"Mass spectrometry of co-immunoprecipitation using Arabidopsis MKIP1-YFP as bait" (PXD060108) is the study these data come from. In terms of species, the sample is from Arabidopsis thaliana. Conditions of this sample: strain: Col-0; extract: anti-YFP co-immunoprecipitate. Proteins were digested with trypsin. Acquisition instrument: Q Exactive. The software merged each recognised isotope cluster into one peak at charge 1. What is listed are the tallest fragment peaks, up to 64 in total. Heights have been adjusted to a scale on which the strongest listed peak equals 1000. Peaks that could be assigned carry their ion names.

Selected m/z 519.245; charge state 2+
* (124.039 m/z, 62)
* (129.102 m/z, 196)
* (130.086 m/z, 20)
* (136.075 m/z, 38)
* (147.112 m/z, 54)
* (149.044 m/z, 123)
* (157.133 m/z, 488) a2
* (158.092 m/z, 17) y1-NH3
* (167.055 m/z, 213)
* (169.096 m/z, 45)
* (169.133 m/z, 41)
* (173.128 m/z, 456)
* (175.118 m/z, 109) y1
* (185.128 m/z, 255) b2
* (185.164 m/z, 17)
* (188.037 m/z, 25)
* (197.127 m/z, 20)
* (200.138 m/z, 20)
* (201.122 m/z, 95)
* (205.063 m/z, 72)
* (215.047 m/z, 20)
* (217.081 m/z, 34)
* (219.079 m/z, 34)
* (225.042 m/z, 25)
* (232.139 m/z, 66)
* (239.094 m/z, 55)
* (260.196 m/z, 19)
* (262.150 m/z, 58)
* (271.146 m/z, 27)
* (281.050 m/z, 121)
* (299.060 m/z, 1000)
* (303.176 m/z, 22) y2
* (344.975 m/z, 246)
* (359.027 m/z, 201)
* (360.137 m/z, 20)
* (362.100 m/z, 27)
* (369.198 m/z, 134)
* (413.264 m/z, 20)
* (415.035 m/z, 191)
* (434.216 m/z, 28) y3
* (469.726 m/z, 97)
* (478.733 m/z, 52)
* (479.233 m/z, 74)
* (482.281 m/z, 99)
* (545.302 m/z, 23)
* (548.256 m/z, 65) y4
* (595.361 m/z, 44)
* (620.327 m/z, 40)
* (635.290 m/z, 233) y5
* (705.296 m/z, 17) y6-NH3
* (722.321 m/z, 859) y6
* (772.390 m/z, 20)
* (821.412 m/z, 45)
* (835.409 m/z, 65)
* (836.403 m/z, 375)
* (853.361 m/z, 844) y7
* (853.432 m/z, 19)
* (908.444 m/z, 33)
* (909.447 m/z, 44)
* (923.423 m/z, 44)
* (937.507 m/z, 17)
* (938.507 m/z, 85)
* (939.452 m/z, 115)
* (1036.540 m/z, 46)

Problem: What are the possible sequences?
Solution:
1. ALMSSNMQR | 99%

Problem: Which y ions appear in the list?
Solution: y1, y2, y3, y4, y5, y6 and y7.

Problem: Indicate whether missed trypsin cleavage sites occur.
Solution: Zero missed sites.

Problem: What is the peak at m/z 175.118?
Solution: m/z 175.118 is identified as y1, representing the last residue (R), charge 1+.